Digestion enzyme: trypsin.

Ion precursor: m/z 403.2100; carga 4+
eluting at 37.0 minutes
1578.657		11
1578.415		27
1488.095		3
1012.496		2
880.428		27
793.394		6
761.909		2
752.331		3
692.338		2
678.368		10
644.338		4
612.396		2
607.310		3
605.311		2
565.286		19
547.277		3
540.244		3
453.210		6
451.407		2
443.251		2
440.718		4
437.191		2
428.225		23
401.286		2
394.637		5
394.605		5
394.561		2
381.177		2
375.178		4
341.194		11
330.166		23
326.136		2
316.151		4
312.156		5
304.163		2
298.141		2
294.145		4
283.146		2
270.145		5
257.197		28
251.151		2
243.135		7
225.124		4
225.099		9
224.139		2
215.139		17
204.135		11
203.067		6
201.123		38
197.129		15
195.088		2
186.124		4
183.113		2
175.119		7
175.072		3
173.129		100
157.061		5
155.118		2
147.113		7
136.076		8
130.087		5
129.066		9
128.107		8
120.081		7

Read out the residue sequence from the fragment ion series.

The neutral mass calculated from the precursor m/z 403.2100 and charge 4+ is 1608.811 Da.

y ions read from the C-terminal end; the starting point is water plus a proton (19.018):
y1 147.113: +128.095 = K
y2 204.135: +57.022 = G
y3 341.194: +137.059 = H
y4 428.225: +87.031 = S
y5 565.286: +137.061 = H
y6 678.368: +113.082 = L/I
y7 793.394: +115.026 = D
y8 880.428: +87.034 = S
The whole peptide (MH+) lies 729.39 above the last y ion, matching an unread stretch

Starting from a proton (1.007), the b series reads from the N-terminus:
b2 201.123: +200.116 = a gap consistent with L/I + S, or T + V
b3 330.166: +129.043 = E
b4 443.251: +113.085 = L/I

Across the two ladders, b 443.251 to the complement of y 880.428: 287.15 = a gap consistent with M + R, or T + W

From these steps alone: (200.116 Da)EL(287.15 Da)SDLHSHGK. Leu and Ile weigh the same, so both are written L.

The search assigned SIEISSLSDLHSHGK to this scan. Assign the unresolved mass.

200.116 = SI (calculated 200.116)
287.15 = SSL (calculated 287.148)
The peptide's calculated mass is 1608.811 Da.

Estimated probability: 99%
Annotated peaks:
y1-17: 130.087
y1: 147.113
SS-18 internal: 157.061
a2: 173.129
SS internal: 175.072
b2-18: 183.113
y2-18: 186.124
HG internal: 195.088
b2: 201.123
SD internal: 203.067
y2: 204.135
IE-28 internal: 215.139
HS internal: 225.099
IE-18 internal: 225.124
IE internal: 243.135
LH internal: 251.151
y5^2: 283.146
y8^3: 294.145
LSD-18 internal: 298.141
b3-18: 312.156
LSD internal: 316.151
b3: 330.166
y3: 341.194
y4: 428.225
y8^2: 440.718
b4: 443.251
SDLH internal: 453.210
y5-18: 547.277
y5: 565.286
y6: 678.368
y7: 793.394
y8: 880.428